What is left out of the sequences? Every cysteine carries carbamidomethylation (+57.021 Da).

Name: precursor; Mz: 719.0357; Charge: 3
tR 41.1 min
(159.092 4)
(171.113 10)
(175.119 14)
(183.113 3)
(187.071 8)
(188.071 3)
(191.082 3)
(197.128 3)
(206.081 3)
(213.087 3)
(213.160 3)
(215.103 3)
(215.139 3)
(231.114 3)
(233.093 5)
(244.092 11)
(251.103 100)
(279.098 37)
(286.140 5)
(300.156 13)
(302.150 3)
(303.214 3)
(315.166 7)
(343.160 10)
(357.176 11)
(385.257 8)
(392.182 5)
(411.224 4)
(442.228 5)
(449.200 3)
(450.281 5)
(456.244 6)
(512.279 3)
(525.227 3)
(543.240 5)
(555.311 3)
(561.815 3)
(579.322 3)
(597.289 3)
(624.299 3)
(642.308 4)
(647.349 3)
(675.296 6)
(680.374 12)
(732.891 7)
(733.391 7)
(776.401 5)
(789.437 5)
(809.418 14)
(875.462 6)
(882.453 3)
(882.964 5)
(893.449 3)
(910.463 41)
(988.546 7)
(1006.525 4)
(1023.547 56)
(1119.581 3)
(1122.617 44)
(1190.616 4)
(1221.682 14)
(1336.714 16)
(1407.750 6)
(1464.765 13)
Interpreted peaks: int LG (171.113); y_1 (175.119); int GE (187.071); int LT-H2O (197.128); int VL (213.160); int DV (215.103); int LT (215.139); int GAD (244.092); a_2 (251.103); b_2 (279.098); int ADV (286.140); int LGE (300.156); y_2 (303.214); int GADV (343.160); int GELG (357.176); b_3 (392.182); b_4 (449.200); y_3 (450.281); y_8++ (512.279); y_9++ (561.815); y_4 (579.322); y_5 (680.374); y_13++ (732.891); y_13++ M+1 (733.391); y_14++ (789.437); y_6 (809.418); y_16++ (882.453); y_7 (910.463); y_8-NH3 (1006.525); y_8 (1023.547); y_9 (1122.617); y_10 (1221.682); y_11 (1336.714); y_12 (1407.750); y_13 (1464.765)
Best hit: DYLGELGADVVLTETEFKR
Probability: 99%
Precursor mass error: +0.4 ppm; Backbone bonds with an ion: 17 of 18; Protein: Enoyl-[acyl-carrier-protein] reductase, mitochondrial (M513_04024, A0A085NSU2); Precursor neutral mass: 2154.085 Da; Residues whose order the peaks leave open: D1-Y2

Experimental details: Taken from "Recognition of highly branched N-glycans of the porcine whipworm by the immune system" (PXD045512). The biological source of the sample is Trichuris suis. Digestion was done with trypsin. The instrument used was Q Exactive.